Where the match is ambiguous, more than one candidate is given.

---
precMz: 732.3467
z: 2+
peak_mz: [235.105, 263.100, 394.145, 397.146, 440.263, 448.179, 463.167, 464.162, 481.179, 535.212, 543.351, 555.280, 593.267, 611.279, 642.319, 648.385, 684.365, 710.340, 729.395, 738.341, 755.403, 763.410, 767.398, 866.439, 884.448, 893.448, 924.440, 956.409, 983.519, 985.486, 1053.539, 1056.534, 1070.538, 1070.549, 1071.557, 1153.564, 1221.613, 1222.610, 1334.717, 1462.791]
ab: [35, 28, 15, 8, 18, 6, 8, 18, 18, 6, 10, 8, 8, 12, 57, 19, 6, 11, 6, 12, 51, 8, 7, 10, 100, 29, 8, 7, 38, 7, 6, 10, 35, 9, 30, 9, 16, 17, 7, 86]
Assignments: y4+ = 440.263, y5+ +D = 555.280, y6+ +S = 642.319, y7+ +L = 755.403, y8+ +E = 884.448, y9+ +V = 983.519, y10+ +S = 1070.549, b2+ +DF = 263.100, b3+ +M = 394.145, b4+ +S = 481.179, y8-H2O+ = 866.439, y10-NH3+ = 1053.539, b4-H2O+ = 463.167, a2+ = 235.105, internal-SDGH = 397.146
Peptide: DFMSVELSDGHVK
P(correct): 99%
Calculated mass: 1462.6762 Da | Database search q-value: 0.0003 | Protein match: Laminin subunit alpha-2 (Lama2, Q60675) | Organism: Mus musculus | Neutral mass: 1462.679 Da | Order not fixed by the main ion series: D1-F2, G10-K13

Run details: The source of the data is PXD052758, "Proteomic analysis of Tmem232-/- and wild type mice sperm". Sample: Mus musculus. Protease for the digest: trypsin. MS/MS acquired on timsTOF Pro. Fragments with a clear isotope pattern were recalculated as singly charged ions.